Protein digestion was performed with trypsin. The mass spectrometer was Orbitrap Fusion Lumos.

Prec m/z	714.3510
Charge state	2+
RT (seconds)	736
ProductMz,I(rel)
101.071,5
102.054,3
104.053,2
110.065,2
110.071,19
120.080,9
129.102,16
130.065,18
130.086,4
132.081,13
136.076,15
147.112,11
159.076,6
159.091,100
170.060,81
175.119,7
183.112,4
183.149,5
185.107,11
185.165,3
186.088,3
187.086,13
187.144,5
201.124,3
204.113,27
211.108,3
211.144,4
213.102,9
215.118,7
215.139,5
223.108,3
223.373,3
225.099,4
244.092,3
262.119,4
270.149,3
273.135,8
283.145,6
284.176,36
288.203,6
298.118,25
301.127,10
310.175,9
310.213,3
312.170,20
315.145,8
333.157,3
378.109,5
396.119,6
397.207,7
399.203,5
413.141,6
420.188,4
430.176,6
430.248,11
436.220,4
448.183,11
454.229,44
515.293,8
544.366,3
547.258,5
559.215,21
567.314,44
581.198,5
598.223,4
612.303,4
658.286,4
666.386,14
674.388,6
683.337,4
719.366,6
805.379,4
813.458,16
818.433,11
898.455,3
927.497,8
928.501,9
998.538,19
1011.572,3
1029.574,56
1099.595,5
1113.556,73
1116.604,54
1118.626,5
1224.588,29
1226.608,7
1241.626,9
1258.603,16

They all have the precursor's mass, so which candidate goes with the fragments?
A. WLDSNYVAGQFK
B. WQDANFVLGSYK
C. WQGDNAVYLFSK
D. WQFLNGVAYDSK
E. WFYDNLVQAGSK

Choice B (WQDANFVLGSYK). Matched b and y fragment ions: 2 for A, 13 for B, 4 for C, 4 for D and 2 for E.

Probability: 0.99
Ions assigned:
101.071 → Imm-Q
120.080 → Imm-F
129.102 → y1-H2O
130.086 → y1-NH3
136.076 → Imm-Y
147.112 → y1
159.091 → Imm-W
186.088 → internal AN
244.092 → internal QD
262.119 → internal NF
298.118 → b2-NH3
310.175 → y2
315.145 → b2
333.157 → internal ANF
397.207 → y3
413.141 → b3-NH3
430.176 → b3
436.220 → y4-H2O
448.183 → internal DANF
454.229 → y4
567.314 → y5
598.223 → b5-NH3
612.303 → y11-H2O(2+)
666.386 → y6
813.458 → y7
927.497 → y8
998.538 → y9
1113.556 → y10
1224.588 → y11-NH3
1241.626 → y11